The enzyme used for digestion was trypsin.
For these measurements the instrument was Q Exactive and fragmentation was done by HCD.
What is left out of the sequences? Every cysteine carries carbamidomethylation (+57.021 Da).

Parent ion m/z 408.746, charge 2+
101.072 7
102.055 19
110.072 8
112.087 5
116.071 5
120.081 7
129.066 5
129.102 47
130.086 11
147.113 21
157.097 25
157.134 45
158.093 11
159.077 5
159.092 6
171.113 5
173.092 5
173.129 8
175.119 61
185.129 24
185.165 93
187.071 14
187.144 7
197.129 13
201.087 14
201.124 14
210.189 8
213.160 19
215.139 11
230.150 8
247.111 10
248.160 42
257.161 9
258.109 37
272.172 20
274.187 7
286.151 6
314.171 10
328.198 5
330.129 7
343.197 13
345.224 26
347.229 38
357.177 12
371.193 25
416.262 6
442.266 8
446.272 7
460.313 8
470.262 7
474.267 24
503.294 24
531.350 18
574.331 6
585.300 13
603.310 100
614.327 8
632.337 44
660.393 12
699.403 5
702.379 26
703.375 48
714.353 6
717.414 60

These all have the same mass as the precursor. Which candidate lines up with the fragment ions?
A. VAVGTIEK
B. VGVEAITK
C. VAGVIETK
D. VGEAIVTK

D, peptide VGEAIVTK.

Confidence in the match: 99%
Fragment annotation:
immonium E: 102.055
a2: 129.102
y1-NH3: 130.086
y1: 147.113
b2: 157.097
y2-H2O: 230.150
y2: 248.160
internal GEA: 258.109
internal EAI: 314.171
y3: 347.229
b4: 357.177
internal GEAI: 371.193
a5: 442.266
y4: 460.313
b5: 470.262
y5: 531.350
y6: 660.393
y7-H2O: 699.403
y7: 717.414